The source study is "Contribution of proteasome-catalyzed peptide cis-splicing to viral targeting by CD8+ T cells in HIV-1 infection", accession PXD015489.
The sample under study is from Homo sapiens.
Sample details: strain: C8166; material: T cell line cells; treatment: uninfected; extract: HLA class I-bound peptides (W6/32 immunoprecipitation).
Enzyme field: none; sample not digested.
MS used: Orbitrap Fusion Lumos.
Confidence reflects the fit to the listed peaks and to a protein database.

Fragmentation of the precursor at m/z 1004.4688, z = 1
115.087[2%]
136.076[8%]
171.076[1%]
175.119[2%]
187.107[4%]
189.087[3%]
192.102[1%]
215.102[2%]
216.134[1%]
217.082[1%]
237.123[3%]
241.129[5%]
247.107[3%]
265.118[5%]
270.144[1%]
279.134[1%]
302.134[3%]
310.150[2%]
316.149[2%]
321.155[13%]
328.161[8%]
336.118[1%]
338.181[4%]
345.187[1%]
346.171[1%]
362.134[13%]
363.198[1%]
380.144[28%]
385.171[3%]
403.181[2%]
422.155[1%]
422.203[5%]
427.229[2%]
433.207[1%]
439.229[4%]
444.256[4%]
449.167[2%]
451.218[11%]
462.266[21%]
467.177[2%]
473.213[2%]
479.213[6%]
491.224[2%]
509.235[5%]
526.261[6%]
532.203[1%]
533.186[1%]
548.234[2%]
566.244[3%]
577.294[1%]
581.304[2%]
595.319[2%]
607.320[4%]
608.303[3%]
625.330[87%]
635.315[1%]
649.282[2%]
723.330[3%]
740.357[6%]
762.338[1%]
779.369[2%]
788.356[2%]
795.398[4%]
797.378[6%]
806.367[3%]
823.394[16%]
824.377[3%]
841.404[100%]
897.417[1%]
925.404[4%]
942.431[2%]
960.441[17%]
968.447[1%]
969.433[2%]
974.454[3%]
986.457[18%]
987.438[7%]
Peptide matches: {"YTDVSTRY": "99%"}
Modified residues: none | Monoisotopic mass: 1003.4611 Da | Precursor error: +0.4 ppm | Backbone bonds with an ion: 7 of 7 | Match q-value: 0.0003 | Species: Homo sapiens | Neutral mass: 1003.462 Da | Stretches of unproven order: none
Labelled peaks:
841.404  y_7
625.330  y_5
380.144  b_3
986.457  prec-H2O
823.394  b_7
451.218  a_4
136.076  imm(Y)
987.438  prec-NH3
479.213  b_4
740.357  y_6
526.261  y_4
509.235  y_4-NH3
265.118  b_2
187.107  int VS
439.229  y_3
795.398  a_7
607.320  y_5-H2O
338.181  y_2
444.256  int VSTR
824.377  y_7-NH3
237.123  a_2
723.330  y_6-NH3
566.244  b_5
806.367  b_7-NH3
608.303  y_5-NH3
302.134  int DVS
189.087  int ST
316.149  int TDV
215.102  int DV
548.234  b_5-H2O
403.181  int TDVS
649.282  b_6-H2O
217.082  int TD
345.187  int STR
171.076  int ST-H2O